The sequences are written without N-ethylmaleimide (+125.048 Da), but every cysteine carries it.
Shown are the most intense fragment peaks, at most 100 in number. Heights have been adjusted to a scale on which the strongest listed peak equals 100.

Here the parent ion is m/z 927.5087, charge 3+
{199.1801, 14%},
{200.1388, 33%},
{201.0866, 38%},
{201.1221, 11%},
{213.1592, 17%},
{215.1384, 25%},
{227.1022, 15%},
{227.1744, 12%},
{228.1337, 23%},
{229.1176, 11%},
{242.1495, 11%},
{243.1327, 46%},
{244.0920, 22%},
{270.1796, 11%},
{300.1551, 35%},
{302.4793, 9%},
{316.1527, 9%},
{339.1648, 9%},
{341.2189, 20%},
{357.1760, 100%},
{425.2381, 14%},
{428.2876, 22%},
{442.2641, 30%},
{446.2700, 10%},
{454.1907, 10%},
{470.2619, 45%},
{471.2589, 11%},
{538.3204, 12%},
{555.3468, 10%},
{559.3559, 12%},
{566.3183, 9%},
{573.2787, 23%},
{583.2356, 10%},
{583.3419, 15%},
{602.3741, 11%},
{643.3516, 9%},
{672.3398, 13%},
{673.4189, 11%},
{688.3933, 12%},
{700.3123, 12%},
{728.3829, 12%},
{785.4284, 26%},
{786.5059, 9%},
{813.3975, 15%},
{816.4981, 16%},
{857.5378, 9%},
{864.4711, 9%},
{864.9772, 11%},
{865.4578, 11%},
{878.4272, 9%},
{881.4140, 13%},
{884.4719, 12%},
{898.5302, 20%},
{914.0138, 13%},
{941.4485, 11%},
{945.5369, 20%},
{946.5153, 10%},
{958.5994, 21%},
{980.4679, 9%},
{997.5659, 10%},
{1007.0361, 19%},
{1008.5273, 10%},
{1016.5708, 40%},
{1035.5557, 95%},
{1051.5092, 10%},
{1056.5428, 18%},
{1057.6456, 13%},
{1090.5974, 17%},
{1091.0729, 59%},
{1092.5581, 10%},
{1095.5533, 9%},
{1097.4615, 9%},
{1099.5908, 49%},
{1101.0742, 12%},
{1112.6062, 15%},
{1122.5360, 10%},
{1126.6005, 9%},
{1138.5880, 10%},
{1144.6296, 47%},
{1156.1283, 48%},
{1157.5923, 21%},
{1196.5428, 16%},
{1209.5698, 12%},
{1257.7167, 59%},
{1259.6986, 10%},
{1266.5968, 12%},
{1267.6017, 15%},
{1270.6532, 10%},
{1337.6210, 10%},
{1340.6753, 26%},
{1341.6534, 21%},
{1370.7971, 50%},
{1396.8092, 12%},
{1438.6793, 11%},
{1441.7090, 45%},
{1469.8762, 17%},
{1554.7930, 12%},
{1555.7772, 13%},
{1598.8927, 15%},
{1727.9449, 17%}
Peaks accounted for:
- 446.27: y4+
- 559.36: y5+
- 688.39: y6+
- 816.50: y7+
- 945.54: y8+
- 1016.57: y9+
- 1144.63: y10+
- 1257.72: y11+
- 1370.80: y12+
- 1469.88: y13+
- 1598.89: y14+
- 1727.94: y15+
- 864.47: y15++
- 914.01: y16++
- 1007.04: y18++
- 1035.56: y19++
- 1099.59: y20++
- 1156.13: y21++
- 243.13: b2+
- 357.18: b3+
- 470.26: b4+
- 583.34: b5+
- 1126.60: y10-H2O+
- 1090.60: y20-H2O++
- 1091.07: y20-NH3++
- 339.16: b3-H2O+
- 566.32: b5-NH3+
- 215.14: a2+
- 442.26: a4+
- 555.35: a5+
- 199.18: int(LL-CO)
- 200.14: int(NL-CO)
- 201.09: int(AE)
- 201.12: int(LS)
- 213.16: int(VI)
- 227.17: int(LL)
- 228.13: int(NL)
- 229.12: int(EV)
- 242.15: int(LQ)
- 244.09: int(EN)
- 341.22: int(NLL)
- 864.98: y15++ iso1
Best candidate: LENLLQGGEVEEVILQAEKELSLAR - very strong
Calculated mass: 2779.4967 Da; Mass error: +2.7 ppm; Intensity explained: 59%; Cleavages seen: 19 of 24; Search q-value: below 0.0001; Precursor neutral mass: 2779.504 Da

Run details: Sample source (organism): Rattus norvegicus. Proteins were proteolysed with trypsin. What were the spectra measured on? Q Exactive HF.